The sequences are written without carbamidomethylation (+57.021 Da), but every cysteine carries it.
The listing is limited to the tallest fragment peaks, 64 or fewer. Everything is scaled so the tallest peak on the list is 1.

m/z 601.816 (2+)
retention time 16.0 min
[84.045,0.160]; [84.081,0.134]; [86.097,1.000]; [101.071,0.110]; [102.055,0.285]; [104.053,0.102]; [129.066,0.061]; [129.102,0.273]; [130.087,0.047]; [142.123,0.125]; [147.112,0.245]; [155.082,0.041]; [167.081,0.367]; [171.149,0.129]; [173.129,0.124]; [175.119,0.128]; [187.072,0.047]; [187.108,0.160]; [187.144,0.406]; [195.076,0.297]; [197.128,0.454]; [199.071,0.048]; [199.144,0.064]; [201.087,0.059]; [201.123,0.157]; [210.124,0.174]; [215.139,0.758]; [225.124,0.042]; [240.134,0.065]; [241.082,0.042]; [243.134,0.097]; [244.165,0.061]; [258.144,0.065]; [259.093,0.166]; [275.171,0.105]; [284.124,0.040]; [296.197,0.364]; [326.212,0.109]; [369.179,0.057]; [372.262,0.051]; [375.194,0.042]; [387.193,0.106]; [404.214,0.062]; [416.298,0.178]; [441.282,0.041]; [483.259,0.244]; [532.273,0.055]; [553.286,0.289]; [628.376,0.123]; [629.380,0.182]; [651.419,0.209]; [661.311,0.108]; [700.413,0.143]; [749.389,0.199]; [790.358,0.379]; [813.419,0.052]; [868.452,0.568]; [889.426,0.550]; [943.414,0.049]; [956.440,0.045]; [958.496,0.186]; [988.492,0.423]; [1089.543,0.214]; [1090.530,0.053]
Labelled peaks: 84.045 (immonium E-H2O), 84.081 (immonium K-NH3), 86.097 (immonium L/I), 101.071 (immonium Q), 102.055 (immonium E), 129.102 (y1-H2O), 130.087 (y1-NH3), 147.112 (y1), 171.149 (internal-VV-CO), 173.129 (internal-TV-CO), 187.144 (a2), 197.128 (b2-H2O), 199.144 (internal-VV), 201.123 (internal-TV), 215.139 (b2), 241.082 (internal-EE-H2O), 258.144 (y2-NH3), 259.093 (internal-EE), 275.171 (y2), 296.197 (b3-H2O), 404.214 (y3), 532.273 (y4), 661.311 (y5), 790.358 (y6), 889.426 (y7), 988.492 (y8), 1089.543 (y9)
Assignment: ITVVEEQEQK
Chance of being right: 99%
Lower-ranked matches: none in contention
Chemical formula: C51H87N13O20
Theoretical neutral mass: 1201.6190 Da
Share of listed intensity explained: 59%
Bonds covered: 9 of 9
Species: Homo sapiens
Measured neutral mass: 1201.617 Da
Residues whose order the peaks leave open: none

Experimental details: The sample was obtained from Homo sapiens. Sample conditions: run type: fraction series; strain: Hep3B; material: cells; health: hepatocellular carcinoma; method: Q Exactive, data-dependent LC-MS/MS; fraction: fraction 15. Fragmentation used: HCD.